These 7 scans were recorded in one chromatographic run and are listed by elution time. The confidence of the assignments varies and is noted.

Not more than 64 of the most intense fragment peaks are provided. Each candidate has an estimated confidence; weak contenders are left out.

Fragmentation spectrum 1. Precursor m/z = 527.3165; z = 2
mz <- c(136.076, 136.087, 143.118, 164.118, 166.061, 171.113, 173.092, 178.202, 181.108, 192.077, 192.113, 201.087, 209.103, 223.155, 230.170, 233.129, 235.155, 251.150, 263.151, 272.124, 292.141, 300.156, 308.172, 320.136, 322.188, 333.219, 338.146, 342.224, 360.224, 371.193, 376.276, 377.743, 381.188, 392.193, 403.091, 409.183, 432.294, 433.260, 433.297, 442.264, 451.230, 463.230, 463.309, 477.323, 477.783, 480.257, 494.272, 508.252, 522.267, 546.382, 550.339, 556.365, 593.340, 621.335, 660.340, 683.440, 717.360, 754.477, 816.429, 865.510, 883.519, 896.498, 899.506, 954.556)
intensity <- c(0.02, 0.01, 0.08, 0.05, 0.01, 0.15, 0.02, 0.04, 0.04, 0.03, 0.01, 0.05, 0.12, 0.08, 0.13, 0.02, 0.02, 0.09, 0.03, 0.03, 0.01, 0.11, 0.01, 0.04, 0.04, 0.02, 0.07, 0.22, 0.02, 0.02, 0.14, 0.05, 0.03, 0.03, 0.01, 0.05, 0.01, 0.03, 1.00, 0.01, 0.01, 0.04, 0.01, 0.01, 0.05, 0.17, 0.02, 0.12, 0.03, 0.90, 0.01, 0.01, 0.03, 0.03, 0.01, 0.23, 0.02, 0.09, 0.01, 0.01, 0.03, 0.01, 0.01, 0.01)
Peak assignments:
223.155	a2
230.170	intact tag
251.150	b2
300.156	int(EVA)
322.188	b3
371.193	int(LAGE)
376.276	y1
480.257	a5
508.252	b5
546.382	y3
660.340	b7-H2O
Candidate sequences: {"HLAGEVAK[TMT6plex]": "likely, 70%"}

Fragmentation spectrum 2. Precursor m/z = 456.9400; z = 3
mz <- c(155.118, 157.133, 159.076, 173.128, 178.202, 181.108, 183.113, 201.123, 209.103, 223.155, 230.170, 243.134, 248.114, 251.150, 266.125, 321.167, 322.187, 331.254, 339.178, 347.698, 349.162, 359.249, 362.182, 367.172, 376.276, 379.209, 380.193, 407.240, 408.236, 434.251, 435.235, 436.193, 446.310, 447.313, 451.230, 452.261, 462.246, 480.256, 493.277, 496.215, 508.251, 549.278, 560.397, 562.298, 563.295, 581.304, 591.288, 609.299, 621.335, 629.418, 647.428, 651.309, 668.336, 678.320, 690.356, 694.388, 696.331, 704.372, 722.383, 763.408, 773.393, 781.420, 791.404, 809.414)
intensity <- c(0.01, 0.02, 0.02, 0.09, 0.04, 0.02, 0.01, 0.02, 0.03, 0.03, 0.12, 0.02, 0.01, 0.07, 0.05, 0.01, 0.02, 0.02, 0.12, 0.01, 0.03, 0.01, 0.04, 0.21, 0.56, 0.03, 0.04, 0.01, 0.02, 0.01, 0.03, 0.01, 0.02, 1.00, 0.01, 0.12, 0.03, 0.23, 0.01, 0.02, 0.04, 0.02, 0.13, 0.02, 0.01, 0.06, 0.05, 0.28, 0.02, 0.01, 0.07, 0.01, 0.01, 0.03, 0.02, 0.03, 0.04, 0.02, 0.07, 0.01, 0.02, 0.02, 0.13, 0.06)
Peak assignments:
159.076	b2
173.128	int(LS-CO)
181.108	int(AH-CO)
183.113	int(LS-H2O)
201.123	int(LS)
209.103	int(AH)
223.155	int(HL-CO)
230.170	intact tag
243.134	int(LE)
251.150	int(HL)
266.125	int(GAH)
322.187	int(AHL)
339.178	a4
349.162	b4-H2O
359.249	y1-NH3
362.182	int(HLE-H2O)
367.172	b4
376.276	y1
379.209	int(GAHL)
380.193	int(HLE)
447.313	y2
451.230	int(AHLE)
452.261	a5
462.246	b5-H2O
480.256	b5
493.277	int(HLEL)
560.397	y3
581.304	a6
591.288	b6-H2O
609.299	b6
629.418	y4-H2O
647.428	y4
694.388	a7
704.372	b7-H2O
722.383	b7
781.420	a8
791.404	b8-H2O
809.414	b8
Candidate sequences: {"TGAHLELSLAK[TMT6plex]": "confident, 99%"}

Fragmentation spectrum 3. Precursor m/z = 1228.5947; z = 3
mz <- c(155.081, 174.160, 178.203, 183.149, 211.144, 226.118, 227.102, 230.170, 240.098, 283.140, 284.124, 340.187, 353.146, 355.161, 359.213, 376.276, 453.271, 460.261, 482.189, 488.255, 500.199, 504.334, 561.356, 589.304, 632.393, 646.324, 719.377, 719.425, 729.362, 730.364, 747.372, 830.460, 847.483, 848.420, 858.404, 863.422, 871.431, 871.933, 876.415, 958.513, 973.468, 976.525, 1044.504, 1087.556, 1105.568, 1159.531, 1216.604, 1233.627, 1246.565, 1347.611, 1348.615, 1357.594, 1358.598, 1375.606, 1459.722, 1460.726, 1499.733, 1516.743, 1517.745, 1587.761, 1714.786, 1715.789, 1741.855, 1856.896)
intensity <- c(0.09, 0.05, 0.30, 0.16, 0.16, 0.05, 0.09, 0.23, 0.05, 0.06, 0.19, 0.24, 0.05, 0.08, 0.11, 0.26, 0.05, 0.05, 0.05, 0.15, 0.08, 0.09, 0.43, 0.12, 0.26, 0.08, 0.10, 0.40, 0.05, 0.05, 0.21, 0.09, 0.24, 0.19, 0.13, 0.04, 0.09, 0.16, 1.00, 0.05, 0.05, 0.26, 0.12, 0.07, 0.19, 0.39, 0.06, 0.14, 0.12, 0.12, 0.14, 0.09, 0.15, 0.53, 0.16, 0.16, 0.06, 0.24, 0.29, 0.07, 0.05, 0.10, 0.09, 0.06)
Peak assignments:
155.081	int(GP)
183.149	int(PL-CO)
211.144	int(PL)
226.118	int(PGA)
227.102	int(EP)
230.170	intact tag
283.140	int(GPGA)
284.124	int(PAD)
340.187	int(EPL)
355.161	int(PEQ)
359.213	b1
376.276	y1
453.271	int(PLEL)
460.261	a2
488.255	b2
500.199	int(PADSE)
504.334	y2
561.356	y3
589.304	b3
632.393	y4
646.324	b4
719.377	a5
719.425	y5
729.362	b5-H2O
730.364	y11²⁺
747.372	b5
830.460	y6-NH3
847.483	y6
848.420	a6
858.404	b6-H2O
871.431	y15²⁺
871.933	y15²⁺ iso1
876.415	b6
958.513	y7-H2O
973.468	b7
976.525	y7
1044.504	b8
1087.556	y8-H2O
1105.568	y8
1159.531	b9
1216.604	y9-NH3
1233.627	y9
1246.565	b10
1347.611	a11
1348.615	a11 iso1
1357.594	b11-H2O
1358.598	b11-H2O iso1
1375.606	b11
1459.722	y11
1460.726	y11 iso1
1516.743	y12
1517.745	y12 iso1
1714.786	b14
1715.789	b14 iso1
1741.855	y15
Candidate sequences: {"[TMT6plex]-EETGTEPADSEPLELGGPGAGPEQEEQSAGQK[TMT6plex] selected as M+1": "confident, 99%"}

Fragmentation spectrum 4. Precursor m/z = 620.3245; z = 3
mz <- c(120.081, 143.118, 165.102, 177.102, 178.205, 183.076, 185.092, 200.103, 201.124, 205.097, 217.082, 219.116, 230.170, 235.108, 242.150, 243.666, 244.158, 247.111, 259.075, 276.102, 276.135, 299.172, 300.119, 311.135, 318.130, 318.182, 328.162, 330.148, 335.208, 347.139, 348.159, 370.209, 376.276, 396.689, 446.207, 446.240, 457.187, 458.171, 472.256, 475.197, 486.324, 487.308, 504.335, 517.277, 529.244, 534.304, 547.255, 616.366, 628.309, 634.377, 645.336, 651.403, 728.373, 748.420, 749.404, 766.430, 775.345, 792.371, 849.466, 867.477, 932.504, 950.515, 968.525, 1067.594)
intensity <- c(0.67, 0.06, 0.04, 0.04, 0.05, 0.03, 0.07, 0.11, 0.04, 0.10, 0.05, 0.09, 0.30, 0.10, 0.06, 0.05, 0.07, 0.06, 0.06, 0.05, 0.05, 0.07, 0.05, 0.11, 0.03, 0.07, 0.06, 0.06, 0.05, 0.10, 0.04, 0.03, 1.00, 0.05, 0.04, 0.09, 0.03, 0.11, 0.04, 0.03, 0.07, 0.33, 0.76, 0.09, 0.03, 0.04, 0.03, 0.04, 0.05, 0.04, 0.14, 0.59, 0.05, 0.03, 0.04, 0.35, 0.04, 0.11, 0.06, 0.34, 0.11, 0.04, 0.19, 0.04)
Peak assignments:
120.081	immonium F
177.102	a2
200.103	int(QA)
201.124	int(VT)
205.097	b2
217.082	int(TD)
219.116	int(M[Oxidation]V-CO)
230.170	intact tag
242.150	int(IQ)
244.158	y2-NH3²⁺
247.111	int(M[Oxidation]V)
276.102	int(QM[Oxidation])
276.135	int(FQ)
299.172	int(GIQ)
300.119	int(TTD-H2O)
318.130	int(TTD)
318.182	b3
328.162	int(QAQ)
330.148	int(M[Oxidation]VT-H2O)
347.139	int(AQM[Oxidation])
348.159	int(M[Oxidation]VT)
370.209	int(GIQA)
376.276	y1
446.207	int(AQM[Oxidation]V)
446.240	b4
475.197	int(QAQM[Oxidation])
486.324	y2-H2O
487.308	y2-NH3
504.335	y2
517.277	b5
534.304	y7²⁺
628.309	b6-NH3
634.377	y3-NH3
645.336	b6
651.403	y3
728.373	b7-CH4SO
748.420	y4-H2O
749.404	y4-NH3
766.430	y4
775.345	b7-NH3
792.371	b7
849.466	y5-H2O
867.477	y5
950.515	y6-H2O
968.525	y6
1067.594	y7
Candidate sequences: {"FGIQAQM[Oxidation]VTTDFQK[TMT6plex]": "confident, 99%"}

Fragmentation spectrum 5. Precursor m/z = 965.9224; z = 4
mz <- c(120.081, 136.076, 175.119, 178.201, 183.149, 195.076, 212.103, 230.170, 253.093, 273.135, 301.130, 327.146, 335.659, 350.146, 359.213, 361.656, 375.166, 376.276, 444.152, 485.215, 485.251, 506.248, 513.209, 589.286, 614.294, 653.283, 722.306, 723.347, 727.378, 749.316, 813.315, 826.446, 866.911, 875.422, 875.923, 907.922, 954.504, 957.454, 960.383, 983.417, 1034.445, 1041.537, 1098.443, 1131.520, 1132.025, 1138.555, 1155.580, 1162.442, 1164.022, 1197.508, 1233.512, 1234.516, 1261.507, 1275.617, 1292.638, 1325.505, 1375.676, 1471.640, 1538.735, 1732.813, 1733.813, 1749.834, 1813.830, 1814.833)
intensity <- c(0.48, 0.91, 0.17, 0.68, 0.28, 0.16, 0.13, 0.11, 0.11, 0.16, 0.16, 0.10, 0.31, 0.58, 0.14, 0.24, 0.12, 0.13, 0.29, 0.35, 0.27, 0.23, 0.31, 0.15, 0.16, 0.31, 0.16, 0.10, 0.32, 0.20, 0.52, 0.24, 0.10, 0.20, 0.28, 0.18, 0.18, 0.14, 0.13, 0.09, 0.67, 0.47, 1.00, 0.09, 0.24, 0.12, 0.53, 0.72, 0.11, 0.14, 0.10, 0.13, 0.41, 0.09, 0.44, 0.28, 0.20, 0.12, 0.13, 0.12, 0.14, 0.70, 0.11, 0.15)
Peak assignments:
120.081	immonium F
136.076	immonium Y
175.119	y1
230.170	intact tag
350.146	int(PDH)
359.213	b1
375.166	int(YPN)
485.251	y3
513.209	int(PDHY)
614.294	y4
653.283	b3
723.347	int(PIPDHY)
727.378	y5
813.315	b4
826.446	y6
954.504	y7
960.383	b5
1041.537	y8
1138.555	y9-NH3
1155.580	y9
1162.442	b7
1275.617	y10-NH3
1292.638	y10
1325.505	b8
1375.676	y11-CH4SO
1538.735	y12-CH4SO
1749.834	y14-CH4SO
1813.830	y14
1814.833	y14 iso1
Candidate sequences: {"[TMT6plex]-EM[Dioxidation]MC[Carbamidomethyl]FSDYPIPDHYPNYM[Oxidation]HNSQVLEYFR": "possible, 50%", "[TMT6plex]-EMM[Dioxidation]C[Carbamidomethyl]FSDYPIPDHYPNYM[Oxidation]HNSQVLEYFR": "possible, 40%"}

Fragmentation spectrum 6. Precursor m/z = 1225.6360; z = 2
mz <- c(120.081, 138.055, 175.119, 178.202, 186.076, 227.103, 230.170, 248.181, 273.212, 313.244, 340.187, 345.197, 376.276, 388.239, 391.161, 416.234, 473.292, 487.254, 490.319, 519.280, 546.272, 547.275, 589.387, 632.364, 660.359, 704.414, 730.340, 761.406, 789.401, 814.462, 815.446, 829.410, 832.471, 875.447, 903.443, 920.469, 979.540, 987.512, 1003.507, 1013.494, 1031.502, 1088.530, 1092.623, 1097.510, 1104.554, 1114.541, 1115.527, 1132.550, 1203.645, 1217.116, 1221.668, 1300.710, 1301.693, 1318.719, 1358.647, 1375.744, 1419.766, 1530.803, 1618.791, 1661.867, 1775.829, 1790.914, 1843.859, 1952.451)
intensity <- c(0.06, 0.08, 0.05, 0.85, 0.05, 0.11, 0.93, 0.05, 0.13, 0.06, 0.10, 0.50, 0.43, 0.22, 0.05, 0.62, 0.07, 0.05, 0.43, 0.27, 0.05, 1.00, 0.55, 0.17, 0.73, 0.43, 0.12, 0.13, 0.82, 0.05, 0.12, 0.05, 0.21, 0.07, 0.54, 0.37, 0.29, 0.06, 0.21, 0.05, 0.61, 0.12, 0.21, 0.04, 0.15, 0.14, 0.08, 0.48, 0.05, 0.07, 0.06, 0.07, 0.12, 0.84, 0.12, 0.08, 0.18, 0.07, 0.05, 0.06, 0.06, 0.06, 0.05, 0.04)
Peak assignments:
120.081	immonium F
227.103	int(PE)
230.170	intact tag
340.187	int(PEL)
345.197	b1
376.276	y1
388.239	a2
391.161	int(FQD)
416.234	b2
473.292	y2-NH3
487.254	int(PELF)
490.319	y2
519.280	a3
547.275	b3
589.387	y3
632.364	a4
660.359	b4
704.414	y4
730.340	int(PELFQD)
761.406	a5
789.401	b5
814.462	y5-H2O
815.446	y5-NH3
832.471	y5
875.447	a6
903.443	b6
979.540	y6
1003.507	a7
1013.494	b7-H2O
1031.502	b7
1092.623	y7
1104.554	a8
1114.541	b8-H2O
1115.527	b8-NH3
1132.550	b8
1217.116	prec-NH3²⁺
1221.668	y8
1300.710	y9-H2O
1301.693	y9-NH3
1318.719	y9
1358.647	b10
1419.766	y10
1530.803	y11-NH3
1618.791	b12
1661.867	y12
1790.914	y13
1843.859	b14-H2O
Candidate sequences: {"[TMT6plex]-DAMLENQTPELFQDVNK[TMT6plex]": "confident, 99%"}

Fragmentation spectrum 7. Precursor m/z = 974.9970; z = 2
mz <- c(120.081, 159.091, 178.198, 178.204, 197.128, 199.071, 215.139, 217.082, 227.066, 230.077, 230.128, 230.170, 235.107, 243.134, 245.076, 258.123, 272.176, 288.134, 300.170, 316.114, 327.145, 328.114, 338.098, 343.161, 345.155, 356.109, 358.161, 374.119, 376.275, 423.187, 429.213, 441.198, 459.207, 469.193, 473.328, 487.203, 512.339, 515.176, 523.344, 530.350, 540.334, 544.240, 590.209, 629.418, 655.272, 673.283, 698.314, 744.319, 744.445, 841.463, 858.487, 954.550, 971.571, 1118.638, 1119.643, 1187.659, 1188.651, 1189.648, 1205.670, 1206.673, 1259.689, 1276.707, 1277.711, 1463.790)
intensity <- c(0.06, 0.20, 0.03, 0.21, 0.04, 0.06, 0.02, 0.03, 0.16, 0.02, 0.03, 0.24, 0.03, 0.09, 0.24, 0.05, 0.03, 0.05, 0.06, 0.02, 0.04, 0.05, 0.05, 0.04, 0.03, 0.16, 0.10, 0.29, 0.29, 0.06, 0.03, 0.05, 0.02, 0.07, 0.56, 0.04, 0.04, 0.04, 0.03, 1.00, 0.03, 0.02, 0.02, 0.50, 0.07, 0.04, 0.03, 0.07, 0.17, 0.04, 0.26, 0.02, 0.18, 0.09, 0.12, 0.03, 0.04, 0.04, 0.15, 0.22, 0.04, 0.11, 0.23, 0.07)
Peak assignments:
120.081	immonium F
159.091	immonium W
215.139	int(EL-CO)
217.082	a2
227.066	b2-H2O
230.077	int(ND)
230.128	int(WA-CO)
230.170	intact tag
235.107	int(SF)
243.134	int(EL)
245.076	b2
258.123	int(WA)
272.176	int(LW-CO)
300.170	int(LW)
327.145	int(WAS-H2O)
343.161	int(LND)
345.155	int(WAS)
356.109	b3-H2O
358.161	int(DEL)
374.119	b3
376.275	y1
429.213	int(ELW)
459.207	a4
469.193	b4-H2O
473.328	y2
487.203	b4
512.339	y3-H2O
530.350	y3
544.240	int(DELW)
629.418	y4
655.272	b5-H2O
673.283	b5
744.319	b6
744.445	y5
841.463	y6-NH3
858.487	y6
954.550	y7-NH3
971.571	y7
1118.638	y8
1187.659	y9-H2O
1188.651	y9-NH3
1189.648	y9-NH3 iso1
1205.670	y9
1206.673	y9 iso1
1259.689	y10-NH3
1276.707	y10
Candidate sequences: {"EDELWASFLNDVGPK[TMT6plex]": "confident, 99%"}

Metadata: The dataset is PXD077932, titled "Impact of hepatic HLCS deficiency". Material from Mus musculus was analysed. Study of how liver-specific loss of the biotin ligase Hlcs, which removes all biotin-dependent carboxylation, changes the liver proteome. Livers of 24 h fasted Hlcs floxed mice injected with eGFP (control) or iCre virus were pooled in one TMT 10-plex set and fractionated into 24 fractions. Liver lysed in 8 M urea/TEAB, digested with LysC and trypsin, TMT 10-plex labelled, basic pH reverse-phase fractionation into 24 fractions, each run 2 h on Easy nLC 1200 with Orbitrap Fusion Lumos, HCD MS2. Digestion protease: trypsin. The measurements used Orbitrap Fusion Lumos as the mass spectrometer and HCD for fragmentation.